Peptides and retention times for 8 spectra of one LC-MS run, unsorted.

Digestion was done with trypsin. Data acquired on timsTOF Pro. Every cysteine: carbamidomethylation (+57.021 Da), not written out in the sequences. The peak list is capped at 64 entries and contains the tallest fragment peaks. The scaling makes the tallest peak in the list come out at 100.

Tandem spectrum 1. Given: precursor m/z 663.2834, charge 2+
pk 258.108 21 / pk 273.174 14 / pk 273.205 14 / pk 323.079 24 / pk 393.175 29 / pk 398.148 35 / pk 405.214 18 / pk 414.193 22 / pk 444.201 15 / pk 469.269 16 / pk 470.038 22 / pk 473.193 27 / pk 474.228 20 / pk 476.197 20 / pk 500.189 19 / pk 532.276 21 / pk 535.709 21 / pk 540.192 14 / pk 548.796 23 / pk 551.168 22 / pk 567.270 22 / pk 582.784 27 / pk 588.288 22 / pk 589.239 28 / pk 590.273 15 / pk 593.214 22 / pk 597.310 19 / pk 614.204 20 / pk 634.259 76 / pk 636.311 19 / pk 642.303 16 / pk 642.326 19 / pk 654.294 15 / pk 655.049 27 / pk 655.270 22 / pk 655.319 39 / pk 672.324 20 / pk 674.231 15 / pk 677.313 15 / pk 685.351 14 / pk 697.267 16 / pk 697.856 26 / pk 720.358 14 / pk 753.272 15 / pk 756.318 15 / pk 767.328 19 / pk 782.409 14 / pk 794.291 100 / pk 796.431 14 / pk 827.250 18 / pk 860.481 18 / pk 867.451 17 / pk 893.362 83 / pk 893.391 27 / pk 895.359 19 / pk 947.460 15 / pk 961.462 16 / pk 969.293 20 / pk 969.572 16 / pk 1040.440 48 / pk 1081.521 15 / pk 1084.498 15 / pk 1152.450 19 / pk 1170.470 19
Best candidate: GVEFVCCPSDR [0.99]
Annotated peaks:
m/z 474.228: y4
m/z 634.259: y5
m/z 794.291: y6
m/z 893.362: y7
m/z 1040.440: y8
m/z 532.276: b5
m/z 1152.450: y9-NH3
tR = 35.8 min

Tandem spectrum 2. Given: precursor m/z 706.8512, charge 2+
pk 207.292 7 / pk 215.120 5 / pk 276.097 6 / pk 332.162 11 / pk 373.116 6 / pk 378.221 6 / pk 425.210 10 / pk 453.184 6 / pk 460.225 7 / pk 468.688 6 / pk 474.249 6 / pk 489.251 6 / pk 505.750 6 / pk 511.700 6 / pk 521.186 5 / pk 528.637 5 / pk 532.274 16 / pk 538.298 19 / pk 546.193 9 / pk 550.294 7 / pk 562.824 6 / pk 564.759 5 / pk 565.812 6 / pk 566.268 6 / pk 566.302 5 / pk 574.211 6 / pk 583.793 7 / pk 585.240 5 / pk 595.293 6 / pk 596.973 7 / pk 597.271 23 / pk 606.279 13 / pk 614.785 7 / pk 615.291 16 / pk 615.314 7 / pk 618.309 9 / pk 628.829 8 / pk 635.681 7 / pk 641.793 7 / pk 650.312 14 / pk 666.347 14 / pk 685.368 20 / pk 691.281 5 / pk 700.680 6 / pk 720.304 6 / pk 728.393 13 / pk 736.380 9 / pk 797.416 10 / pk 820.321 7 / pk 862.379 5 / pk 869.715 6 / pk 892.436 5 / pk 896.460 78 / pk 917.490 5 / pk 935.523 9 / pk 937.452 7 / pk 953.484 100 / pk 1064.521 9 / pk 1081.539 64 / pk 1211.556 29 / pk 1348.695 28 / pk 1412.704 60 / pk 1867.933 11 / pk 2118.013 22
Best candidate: IAM[Oxidation]QGPNFISYR [0.99]
Annotated peaks:
m/z 425.210: y3
m/z 538.298: y4
m/z 685.368: y5
m/z 896.460: y7
m/z 953.484: y8
m/z 1081.539: y9
m/z 614.785: y10(2+)
m/z 650.312: y11(2+)
m/z 332.162: b3
m/z 460.225: b4
m/z 1064.521: y9-NH3
m/z 532.274: y9-H2O(2+)
m/z 1211.556: y10-NH3
m/z 606.279: y10-NH3(2+)
m/z 618.309: y11-CH4SO(2+)
m/z 641.793: y11-NH3(2+)
m/z 550.294: b6-CH4SO
m/z 597.271: b6-NH3
m/z 1412.704: parent
tR = 47.0 min

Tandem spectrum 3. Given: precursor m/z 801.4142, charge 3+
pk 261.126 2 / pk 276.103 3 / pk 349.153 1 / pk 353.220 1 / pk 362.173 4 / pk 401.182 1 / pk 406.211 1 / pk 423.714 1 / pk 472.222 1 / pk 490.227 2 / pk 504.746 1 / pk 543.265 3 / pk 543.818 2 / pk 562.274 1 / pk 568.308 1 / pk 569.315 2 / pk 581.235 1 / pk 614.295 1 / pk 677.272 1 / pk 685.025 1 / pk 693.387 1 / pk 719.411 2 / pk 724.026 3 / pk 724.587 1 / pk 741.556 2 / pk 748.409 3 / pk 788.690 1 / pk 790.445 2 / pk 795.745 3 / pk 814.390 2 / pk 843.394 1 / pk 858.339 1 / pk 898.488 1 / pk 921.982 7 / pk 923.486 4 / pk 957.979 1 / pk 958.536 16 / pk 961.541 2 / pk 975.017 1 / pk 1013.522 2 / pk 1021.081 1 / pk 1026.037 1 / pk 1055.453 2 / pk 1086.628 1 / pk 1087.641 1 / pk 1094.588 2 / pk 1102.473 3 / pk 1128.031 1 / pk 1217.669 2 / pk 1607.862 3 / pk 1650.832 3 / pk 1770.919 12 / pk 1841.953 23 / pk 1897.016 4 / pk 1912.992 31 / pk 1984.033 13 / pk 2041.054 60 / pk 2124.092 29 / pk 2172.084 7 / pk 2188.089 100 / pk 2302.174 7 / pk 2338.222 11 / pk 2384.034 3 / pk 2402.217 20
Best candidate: TLM[Oxidation]GAAAYNYIMKPAASGALIMK [0.99]
Annotated peaks:
m/z 719.411: y7
m/z 790.445: y8
m/z 958.536: y10
m/z 1086.628: y11
m/z 543.818: y11(2+)
m/z 1217.669: y12
m/z 1607.862: y15
m/z 1770.919: y16
m/z 1841.953: y17
m/z 1912.992: y18
m/z 1984.033: y19
m/z 2041.054: y20
m/z 2188.089: y21
m/z 362.173: b3
m/z 490.227: b5
m/z 261.126: y2-NH3
m/z 2124.092: y21-CH4SO
m/z 401.182: b4-H2O
m/z 472.222: b5-H2O
m/z 568.308: b7-CH4SO
m/z 614.295: b7-H2O
m/z 1055.453: b10-NH3
m/z 2402.217: parent
tR = 74.5 min

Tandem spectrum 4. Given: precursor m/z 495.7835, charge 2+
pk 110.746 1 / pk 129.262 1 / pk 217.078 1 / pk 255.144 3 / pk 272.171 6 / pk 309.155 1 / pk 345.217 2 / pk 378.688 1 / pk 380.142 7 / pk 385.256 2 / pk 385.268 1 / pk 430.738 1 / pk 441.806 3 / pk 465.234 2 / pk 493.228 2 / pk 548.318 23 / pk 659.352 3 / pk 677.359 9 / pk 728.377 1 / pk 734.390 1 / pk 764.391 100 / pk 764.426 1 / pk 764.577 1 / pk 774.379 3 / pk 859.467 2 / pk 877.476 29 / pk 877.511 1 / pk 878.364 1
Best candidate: ILSEYIPR [0.99]
Annotated peaks:
m/z 272.171: y2
m/z 385.256: y3
m/z 548.318: y4
m/z 677.359: y5
m/z 764.391: y6
m/z 877.476: y7
m/z 255.144: y2-NH3
m/z 659.352: y5-H2O
m/z 859.467: y7-H2O
m/z 380.142: internal SEY
m/z 493.228: internal LSEY
tR = 48.1 min

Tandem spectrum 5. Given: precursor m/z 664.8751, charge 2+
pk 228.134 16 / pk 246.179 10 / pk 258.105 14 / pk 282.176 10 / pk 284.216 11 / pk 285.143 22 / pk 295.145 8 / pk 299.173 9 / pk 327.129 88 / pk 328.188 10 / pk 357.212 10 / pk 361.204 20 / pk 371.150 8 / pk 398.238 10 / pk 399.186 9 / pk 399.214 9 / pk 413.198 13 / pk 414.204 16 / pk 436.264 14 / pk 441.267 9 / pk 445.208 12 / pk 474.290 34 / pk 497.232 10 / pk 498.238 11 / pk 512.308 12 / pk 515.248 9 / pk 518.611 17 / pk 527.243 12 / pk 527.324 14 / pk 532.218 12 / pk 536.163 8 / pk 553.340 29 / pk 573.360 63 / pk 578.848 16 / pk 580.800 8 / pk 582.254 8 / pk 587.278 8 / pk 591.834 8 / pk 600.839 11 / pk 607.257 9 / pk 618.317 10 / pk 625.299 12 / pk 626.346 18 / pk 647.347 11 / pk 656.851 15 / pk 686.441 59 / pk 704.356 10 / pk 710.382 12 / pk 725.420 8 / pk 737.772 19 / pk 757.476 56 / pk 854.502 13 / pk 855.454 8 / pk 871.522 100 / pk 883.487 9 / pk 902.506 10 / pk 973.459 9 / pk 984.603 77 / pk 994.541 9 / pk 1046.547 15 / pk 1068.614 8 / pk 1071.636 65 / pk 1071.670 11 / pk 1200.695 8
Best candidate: GAESLNALVLDVK [0.99]
Annotated peaks:
m/z 246.179: y2
m/z 361.204: y3
m/z 474.290: y4
m/z 573.360: y5
m/z 686.441: y6
m/z 757.476: y7
m/z 871.522: y8
m/z 436.264: y8(2+)
m/z 984.603: y9
m/z 1071.636: y10
m/z 600.839: y11(2+)
m/z 258.105: b3
m/z 855.454: b9
m/z 854.502: y8-NH3
m/z 527.324: y10-H2O(2+)
m/z 591.834: y11-H2O(2+)
m/z 327.129: b4-H2O
m/z 625.299: b7-H2O
m/z 228.134: internal LN
m/z 398.238: internal NALV
m/z 441.267: internal LVLD
tR = 69.4 min

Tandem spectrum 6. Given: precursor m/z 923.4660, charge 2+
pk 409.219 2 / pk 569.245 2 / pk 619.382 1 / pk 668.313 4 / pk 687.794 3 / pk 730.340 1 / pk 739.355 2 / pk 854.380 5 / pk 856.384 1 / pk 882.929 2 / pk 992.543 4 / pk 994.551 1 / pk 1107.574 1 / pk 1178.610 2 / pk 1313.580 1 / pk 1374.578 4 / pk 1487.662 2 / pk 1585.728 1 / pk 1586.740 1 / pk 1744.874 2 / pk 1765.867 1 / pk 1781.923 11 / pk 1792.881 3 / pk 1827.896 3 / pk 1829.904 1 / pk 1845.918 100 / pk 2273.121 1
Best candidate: THGICVADPFEM[Oxidation]IVLK [0.99]
Annotated peaks:
m/z 619.382: y5
m/z 992.543: y8
m/z 1107.574: y9
m/z 1178.610: y10
m/z 1744.874: y15
m/z 409.219: b4
m/z 569.245: b5
m/z 668.313: b6
m/z 739.355: b7
m/z 854.380: b8
m/z 1374.578: b12
m/z 687.794: b12(2+)
m/z 1487.662: b13
m/z 1586.740: b14
m/z 1845.918: parent
tR = 75.2 min

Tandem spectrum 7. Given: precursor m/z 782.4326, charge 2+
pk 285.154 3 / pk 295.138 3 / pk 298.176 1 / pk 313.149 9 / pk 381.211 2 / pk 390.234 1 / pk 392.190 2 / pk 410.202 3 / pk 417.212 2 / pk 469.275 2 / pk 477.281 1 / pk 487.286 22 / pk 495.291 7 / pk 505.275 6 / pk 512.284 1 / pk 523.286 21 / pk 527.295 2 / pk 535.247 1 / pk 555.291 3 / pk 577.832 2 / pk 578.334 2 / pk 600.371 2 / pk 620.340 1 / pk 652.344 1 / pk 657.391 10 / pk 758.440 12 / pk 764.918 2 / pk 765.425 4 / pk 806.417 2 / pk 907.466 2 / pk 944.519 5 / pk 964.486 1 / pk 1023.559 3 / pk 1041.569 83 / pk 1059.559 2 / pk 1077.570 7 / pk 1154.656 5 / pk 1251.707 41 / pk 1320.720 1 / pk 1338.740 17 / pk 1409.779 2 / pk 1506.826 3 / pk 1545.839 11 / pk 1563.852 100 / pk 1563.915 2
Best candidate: GPASPLPWTGLPGSVK [0.99]
Annotated peaks:
m/z 390.234: y4
m/z 487.286: y5
m/z 600.371: y6
m/z 657.391: y7
m/z 758.440: y8
m/z 944.519: y9
m/z 1041.569: y10
m/z 1154.656: y11
m/z 577.832: y11(2+)
m/z 1251.707: y12
m/z 1338.740: y13
m/z 1409.779: y14
m/z 1506.826: y15
m/z 313.149: b4
m/z 410.202: b5
m/z 523.286: b6
m/z 620.340: b7
m/z 806.417: b8
m/z 907.466: b9
m/z 964.486: b10
m/z 1077.570: b11
m/z 469.275: y5-H2O
m/z 1023.559: y10-H2O
m/z 512.284: y10-H2O(2+)
m/z 1320.720: y13-H2O
m/z 295.138: b4-H2O
m/z 392.190: b5-H2O
m/z 505.275: b6-H2O
m/z 1059.559: b11-H2O
m/z 285.154: a4
m/z 495.291: a6
m/z 1563.852: parent
m/z 298.176: internal SPL
m/z 555.291: internal PWTGL
m/z 652.344: internal PLPWTG
m/z 578.334: y11(2+)+i
tR = 73.0 min

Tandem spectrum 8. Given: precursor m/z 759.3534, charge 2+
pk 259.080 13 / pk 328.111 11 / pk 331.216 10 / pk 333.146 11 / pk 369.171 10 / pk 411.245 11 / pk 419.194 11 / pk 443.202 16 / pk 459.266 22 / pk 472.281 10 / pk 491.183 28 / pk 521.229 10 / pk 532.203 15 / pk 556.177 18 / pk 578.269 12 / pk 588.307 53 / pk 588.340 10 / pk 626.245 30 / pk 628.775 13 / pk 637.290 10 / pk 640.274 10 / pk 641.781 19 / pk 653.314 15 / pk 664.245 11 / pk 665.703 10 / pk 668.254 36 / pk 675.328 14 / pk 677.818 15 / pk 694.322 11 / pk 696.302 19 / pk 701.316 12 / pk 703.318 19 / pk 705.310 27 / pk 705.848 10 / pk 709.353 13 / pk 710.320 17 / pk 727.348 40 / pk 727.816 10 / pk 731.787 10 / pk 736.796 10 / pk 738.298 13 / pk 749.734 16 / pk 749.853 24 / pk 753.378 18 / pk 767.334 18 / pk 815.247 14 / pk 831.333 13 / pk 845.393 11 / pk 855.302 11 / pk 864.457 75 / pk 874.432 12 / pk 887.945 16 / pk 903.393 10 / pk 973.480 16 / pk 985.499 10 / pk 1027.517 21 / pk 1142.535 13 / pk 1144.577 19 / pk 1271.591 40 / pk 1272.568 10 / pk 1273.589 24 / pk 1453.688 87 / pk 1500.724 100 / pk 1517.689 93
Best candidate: VM[Oxidation]EDYLYEQGVR [0.99]
Annotated peaks:
m/z 459.266: y4
m/z 588.307: y5
m/z 864.457: y7
m/z 1027.517: y8
m/z 1142.535: y9
m/z 1271.591: y10
m/z 491.183: b4
m/z 767.334: b6
m/z 727.348: parent-CH4SO(2+)
m/z 1517.689: parent
tR = 42.6 min